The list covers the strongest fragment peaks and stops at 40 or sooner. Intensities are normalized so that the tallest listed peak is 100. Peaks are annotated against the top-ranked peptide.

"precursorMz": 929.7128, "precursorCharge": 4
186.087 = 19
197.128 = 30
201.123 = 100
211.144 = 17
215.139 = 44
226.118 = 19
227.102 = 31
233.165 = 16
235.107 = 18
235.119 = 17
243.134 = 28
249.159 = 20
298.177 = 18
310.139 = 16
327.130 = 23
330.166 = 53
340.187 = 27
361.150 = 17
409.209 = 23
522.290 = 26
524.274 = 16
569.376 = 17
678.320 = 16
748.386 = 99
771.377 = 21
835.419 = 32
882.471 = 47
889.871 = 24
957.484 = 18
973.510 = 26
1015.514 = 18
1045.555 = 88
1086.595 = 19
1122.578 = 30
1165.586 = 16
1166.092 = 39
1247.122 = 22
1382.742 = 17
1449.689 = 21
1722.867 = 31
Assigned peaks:
409.21,y3 +FDK
522.29,y4 +L
748.39,y6 +PE
835.42,y7 +S
1045.56,y9 +PL
1722.87,y15
1015.51,y18^2 +GLH
1165.59,y21^2 +SNV
1247.12,y22^2 +Y
201.12,b2 +SI
330.17,b3 +E
186.09,internal-AN
197.13,internal-VP
211.14,internal-PL
215.14,internal-IE-CO
227.10,internal-PE
235.12,internal-HP
243.13,internal-IE
298.18,internal-PLS
340.19,internal-PEL
524.27,internal-PLSPE
678.32,internal-PHETNV
1166.09,y21^2 iso1
Assignment: SIELANGYDFIYSNVGLHPHETNVPLSPELFDK
Conf.: probable
Next best: nothing close
Mods: none; Calculated monoisotopic mass: 3714.8206 Da; Share of listed intensity explained: 69%; Cleavages seen: 11 of 32; From protein: Sec-independent protein translocase protein TatD, putative (CT1811, Q8KBH6); Protein positions: 50-82; Measured neutral mass: 3714.822 Da

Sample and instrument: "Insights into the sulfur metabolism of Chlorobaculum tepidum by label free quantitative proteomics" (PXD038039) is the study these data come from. The sample comes from Chlorobaculum tepidum TLS. Sample conditions: material: whole cell lysate; time: 20 hours post incubation. Peptides were generated by digestion with trypsin. The data were collected using HCD fragmentation.